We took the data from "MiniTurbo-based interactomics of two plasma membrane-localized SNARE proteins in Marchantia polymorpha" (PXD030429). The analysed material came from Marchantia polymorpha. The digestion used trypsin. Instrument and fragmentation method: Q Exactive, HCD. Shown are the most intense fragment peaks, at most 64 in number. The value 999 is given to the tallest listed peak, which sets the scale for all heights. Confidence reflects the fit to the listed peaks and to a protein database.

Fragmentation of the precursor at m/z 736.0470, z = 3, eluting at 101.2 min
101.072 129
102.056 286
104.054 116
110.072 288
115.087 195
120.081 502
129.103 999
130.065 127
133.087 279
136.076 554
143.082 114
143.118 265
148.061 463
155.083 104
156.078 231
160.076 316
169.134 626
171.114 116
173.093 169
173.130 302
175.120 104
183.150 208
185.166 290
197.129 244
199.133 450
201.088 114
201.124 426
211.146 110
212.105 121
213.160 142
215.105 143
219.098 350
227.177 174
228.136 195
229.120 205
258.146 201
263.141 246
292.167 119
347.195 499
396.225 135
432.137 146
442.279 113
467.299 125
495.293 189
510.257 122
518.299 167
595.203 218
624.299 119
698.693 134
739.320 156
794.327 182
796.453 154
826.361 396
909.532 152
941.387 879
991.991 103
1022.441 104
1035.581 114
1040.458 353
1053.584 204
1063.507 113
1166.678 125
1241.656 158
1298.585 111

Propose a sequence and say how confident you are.
AAGPVVTSLLSGLVDSDNYKAE
Assignment confidence: near certain, 99%

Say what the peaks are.
102.06 (E immonium), 115.09 (a2), 136.08 (Y immonium), 143.08 (b2), 148.06 (y1), 201.09 (y2-H2O), 219.10 (y2), 258.15 (int LSG), 347.20 (y3), 396.23 (b5), 432.14 (int DSDN), 467.30 (a6), 495.29 (b6), 510.26 (y4), 624.30 (y5), 739.32 (y6), 796.45 (b9), 826.36 (y7), 909.53 (b10), 941.39 (y8), 1022.44 (y9-H2O), 1035.58 (b12-H2O), 1040.46 (y9), 1053.58 (b12), 1166.68 (b13)

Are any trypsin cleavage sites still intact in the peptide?
The chain stayed uncut after K20, which makes 1.